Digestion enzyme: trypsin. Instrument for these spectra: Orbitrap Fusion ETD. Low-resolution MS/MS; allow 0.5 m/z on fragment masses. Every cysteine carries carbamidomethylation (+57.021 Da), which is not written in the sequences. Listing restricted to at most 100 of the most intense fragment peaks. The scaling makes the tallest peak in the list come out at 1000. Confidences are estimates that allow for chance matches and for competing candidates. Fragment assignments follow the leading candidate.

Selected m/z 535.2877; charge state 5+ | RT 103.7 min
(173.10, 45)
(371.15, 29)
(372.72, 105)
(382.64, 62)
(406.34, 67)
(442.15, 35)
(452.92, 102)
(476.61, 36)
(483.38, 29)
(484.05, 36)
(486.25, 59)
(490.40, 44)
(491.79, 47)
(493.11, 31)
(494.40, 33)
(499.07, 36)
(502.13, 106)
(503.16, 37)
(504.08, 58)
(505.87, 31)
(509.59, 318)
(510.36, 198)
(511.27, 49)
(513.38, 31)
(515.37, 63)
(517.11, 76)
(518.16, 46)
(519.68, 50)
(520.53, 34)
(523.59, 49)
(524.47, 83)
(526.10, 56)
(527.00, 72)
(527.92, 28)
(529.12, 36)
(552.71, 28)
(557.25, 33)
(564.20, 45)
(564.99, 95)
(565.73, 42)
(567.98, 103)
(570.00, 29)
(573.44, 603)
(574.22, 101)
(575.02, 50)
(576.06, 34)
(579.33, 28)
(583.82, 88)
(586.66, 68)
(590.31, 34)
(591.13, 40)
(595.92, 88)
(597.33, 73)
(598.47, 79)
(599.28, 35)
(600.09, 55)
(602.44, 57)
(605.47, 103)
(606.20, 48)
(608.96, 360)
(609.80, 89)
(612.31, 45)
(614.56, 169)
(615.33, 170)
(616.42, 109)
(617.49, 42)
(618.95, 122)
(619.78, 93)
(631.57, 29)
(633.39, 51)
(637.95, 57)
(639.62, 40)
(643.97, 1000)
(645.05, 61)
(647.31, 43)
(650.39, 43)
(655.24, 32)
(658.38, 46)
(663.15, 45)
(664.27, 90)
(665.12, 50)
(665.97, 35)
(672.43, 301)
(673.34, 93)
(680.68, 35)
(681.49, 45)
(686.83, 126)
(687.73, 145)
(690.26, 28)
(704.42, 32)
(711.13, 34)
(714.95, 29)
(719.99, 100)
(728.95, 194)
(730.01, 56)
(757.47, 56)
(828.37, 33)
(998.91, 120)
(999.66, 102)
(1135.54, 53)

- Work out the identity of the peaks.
  643.97 = y18 3+, 573.44 = y11 2+, 608.96 = y12 2+, 509.59 = y10 2+, 672.43 = b12 2+, 728.95 = b13 2+, 615.33 = b6, 686.83 = y19 3+, 502.13 = b5, 372.72 = b7 2+, 567.98 = y16 3+, 605.47 = y17 3+, 452.92 = y9 2+, 999.66 = y10-H2O, 719.99 = b13-H2O 2+, 597.33 = b6-H2O, 173.10 = a2, 503.16 = b5 M+1, 704.42 = y7

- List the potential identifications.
  SLEGDLEDLKDQIAQLEASLSAAKK (prob. 99%)

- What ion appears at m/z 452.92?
  m/z 452.92: y9 2+, the last 9 residues (EASLSAAKK), charge 2+.

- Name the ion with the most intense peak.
  m/z 643.97: y18 3+, the last 18 residues (DLKDQIAQLEASLSAAKK), charge 3+.